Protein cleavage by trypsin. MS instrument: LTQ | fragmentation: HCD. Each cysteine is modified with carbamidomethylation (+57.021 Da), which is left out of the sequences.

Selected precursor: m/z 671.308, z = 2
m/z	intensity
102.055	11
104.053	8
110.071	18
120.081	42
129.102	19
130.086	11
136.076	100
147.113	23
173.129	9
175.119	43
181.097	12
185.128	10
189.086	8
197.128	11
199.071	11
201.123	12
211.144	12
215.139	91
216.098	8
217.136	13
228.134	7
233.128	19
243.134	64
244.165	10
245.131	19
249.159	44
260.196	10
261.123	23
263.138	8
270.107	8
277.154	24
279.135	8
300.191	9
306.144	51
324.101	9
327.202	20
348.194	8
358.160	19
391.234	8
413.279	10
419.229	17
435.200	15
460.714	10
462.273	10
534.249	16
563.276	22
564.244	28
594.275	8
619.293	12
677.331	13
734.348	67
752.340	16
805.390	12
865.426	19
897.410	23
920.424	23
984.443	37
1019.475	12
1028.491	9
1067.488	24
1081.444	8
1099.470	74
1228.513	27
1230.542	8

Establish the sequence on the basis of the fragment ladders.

Precursor (2+) at m/z 671.308: neutral mass 1340.601 Da.

Start at 19.018 (water plus a proton) and follow the y series from the C-terminus:
y1 175.119: +156.101 = R
y3 435.200: +260.081 = a gap (could be E + M, in either order)
y4 564.244: +129.044 = E
y5 677.331: +113.087 = L/I
y6 734.348: +57.017 = G
y7 897.410: +163.062 = Y
y8 984.443: +87.033 = S
y9 1099.470: +115.027 = D
y10 1228.513: +129.043 = E
Gap between the last y ion and the whole peptide (MH+): 113.10 = L/I

b-ion ladder, read starting at the N-terminus, from a single proton (1.007):
b2 243.134: +242.127 = a gap (could be E + L/I, or K + N, in either order)
b3 358.160: +115.026 = D

From these steps alone: LEDSYGLE(260.081 Da)R. L stands for leucine or isoleucine, which have the same mass.

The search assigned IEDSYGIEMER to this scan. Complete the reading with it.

260.081: ME, 260.083 by calculation
Whole peptide: calculated 1340.592 Da, measured 1340.601.

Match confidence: 0.90
Peak identities: 136.076 (immonium Y); 215.139 (a2); 1099.470 (y9); 734.348 (y6); 243.134 (b2); 175.119 (y1); 984.443 (y8); 564.244 (y4); 1228.513 (y10); 897.410 (y7); 358.160 (b3); 435.200 (y3); 677.331 (y5); 102.055 (immonium E); 104.053 (immonium M)